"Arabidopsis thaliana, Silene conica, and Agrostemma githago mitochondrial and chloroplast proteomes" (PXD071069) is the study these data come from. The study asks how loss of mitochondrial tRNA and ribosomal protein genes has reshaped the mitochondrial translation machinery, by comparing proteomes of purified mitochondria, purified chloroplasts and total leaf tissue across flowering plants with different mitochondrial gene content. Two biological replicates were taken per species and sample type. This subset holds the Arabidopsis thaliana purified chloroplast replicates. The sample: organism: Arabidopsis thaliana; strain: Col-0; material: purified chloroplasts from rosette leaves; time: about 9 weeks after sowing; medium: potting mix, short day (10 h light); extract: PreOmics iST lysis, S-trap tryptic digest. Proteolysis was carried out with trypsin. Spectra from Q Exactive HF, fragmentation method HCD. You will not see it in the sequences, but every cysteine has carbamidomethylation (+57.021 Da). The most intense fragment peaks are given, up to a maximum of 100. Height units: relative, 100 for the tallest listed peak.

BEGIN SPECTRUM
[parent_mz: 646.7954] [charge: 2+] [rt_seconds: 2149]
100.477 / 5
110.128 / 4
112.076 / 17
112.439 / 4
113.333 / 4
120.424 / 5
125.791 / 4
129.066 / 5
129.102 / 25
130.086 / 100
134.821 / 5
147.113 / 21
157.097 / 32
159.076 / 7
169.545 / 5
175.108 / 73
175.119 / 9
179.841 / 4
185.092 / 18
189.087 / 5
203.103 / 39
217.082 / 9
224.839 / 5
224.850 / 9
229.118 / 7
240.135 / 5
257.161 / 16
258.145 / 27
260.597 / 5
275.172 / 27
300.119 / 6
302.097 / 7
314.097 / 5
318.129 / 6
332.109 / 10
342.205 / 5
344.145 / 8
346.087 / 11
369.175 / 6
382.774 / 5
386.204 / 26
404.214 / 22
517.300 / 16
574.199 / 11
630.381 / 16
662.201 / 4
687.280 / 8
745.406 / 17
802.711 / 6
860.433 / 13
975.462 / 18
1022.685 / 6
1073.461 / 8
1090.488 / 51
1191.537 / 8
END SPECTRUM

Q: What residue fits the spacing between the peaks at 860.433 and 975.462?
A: Peak-to-peak difference 115.029; matches aspartate (D), residue mass 115.027.

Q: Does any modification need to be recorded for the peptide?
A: No modification to report.

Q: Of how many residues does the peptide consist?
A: Peptide length = 11 residues.

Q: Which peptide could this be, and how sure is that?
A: TTDDDDLLEQK [0.99]

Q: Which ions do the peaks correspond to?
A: 129.102 y(1)-H2O; 130.086 y(1)-NH3; 147.113 y(1); 175.108 a(2); 185.092 b(2)-H2O; 189.087 int(TD-CO); 203.103 b(2); 217.082 int(TD); 229.118 int(DL); 257.161 y(2)-H2O; 258.145 y(2)-NH3; 275.172 y(2); 300.119 b(3)-H2O; 314.097 int(TDD-H2O); 318.129 b(3); 332.109 int(TDD); 344.145 int(DDL); 346.087 int(DDD); 386.204 y(3)-H2O; 404.214 y(3); 517.300 y(4); 630.381 y(5); 745.406 y(6); 860.433 y(7); 975.462 y(8); 1073.461 y(9)-NH3; 1090.488 y(9); 1191.537 y(10)